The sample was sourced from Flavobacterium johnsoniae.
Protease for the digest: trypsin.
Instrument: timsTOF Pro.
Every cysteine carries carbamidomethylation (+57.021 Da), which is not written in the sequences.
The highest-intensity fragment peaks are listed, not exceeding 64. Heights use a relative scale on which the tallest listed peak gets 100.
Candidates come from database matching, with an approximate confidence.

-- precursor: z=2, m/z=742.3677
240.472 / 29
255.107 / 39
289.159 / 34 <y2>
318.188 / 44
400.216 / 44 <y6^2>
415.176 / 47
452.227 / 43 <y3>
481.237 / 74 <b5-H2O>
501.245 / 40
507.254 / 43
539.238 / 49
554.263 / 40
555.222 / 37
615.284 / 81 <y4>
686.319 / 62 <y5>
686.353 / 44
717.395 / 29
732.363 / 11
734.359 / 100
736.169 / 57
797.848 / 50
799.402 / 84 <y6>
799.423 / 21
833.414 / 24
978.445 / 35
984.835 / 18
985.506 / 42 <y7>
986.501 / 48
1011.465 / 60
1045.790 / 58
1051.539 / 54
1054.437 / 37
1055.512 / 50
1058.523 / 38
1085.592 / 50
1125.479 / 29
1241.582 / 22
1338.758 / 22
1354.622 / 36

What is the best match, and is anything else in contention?
* IGEQAWIAYYNR [0.99]

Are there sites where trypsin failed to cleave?
None were missed.